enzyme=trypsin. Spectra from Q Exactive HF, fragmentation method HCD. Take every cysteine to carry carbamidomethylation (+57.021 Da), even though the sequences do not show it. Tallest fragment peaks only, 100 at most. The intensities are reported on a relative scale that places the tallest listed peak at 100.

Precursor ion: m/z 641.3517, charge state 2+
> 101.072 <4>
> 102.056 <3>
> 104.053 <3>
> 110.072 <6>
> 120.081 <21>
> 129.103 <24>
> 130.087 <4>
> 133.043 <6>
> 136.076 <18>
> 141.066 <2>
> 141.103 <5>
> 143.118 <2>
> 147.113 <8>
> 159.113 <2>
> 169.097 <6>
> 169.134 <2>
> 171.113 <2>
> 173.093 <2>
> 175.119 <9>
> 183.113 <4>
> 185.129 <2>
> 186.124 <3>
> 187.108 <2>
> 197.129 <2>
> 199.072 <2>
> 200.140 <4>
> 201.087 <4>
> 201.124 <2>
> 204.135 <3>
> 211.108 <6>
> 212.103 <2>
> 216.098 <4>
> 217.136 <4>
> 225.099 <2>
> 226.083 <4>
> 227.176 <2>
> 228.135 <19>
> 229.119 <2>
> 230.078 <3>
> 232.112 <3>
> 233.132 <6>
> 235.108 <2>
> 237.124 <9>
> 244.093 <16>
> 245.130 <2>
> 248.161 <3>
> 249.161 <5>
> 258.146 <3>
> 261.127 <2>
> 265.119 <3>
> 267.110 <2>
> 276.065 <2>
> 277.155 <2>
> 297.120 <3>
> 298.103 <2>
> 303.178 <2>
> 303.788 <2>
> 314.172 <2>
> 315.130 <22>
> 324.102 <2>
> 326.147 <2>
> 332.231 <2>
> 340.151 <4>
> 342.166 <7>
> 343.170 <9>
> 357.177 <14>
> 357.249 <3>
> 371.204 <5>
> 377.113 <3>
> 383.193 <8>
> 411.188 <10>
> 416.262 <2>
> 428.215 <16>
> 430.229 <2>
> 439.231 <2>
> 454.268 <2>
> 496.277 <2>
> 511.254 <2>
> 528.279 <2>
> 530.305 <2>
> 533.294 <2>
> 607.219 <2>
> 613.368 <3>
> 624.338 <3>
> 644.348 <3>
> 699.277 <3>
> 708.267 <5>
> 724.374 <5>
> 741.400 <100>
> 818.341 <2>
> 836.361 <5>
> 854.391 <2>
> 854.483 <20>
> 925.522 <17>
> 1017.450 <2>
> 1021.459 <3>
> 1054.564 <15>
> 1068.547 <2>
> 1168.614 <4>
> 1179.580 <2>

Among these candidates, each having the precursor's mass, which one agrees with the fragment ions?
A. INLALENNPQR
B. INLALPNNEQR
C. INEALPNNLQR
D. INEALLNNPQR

Candidate C, INEALPNNLQR. Matching b and y ions: 5 for A, 5 for B, 14 for C and 11 for D.

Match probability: 0.99
Peaks accounted for: 741.400: y6, 315.130: internal NEA, 854.483: y7, 228.135: b2, 925.522: y8, 244.093: internal NE, 428.215: b4, 1054.564: y9, 357.177: b3, 411.188: b4-NH3, 175.119: y1, 211.108: b2-NH3, 724.374: y6-NH3, 371.204: y6 2+, 101.072: immonium Q, 201.087: internal EA, 340.151: b3-NH3, 1168.614: y10, 200.140: a2, 226.083: internal NE-H2O, 216.098: internal NE-CO, 297.120: internal NEA-H2O, 102.056: immonium E, 644.348: y5, 173.093: internal EA-CO, 212.103: internal PN, 303.178: y2, 530.305: y4, 439.231: internal LPNN, 416.262: y3, 314.172: internal EAL, 326.147: internal PNN, 185.129: internal AL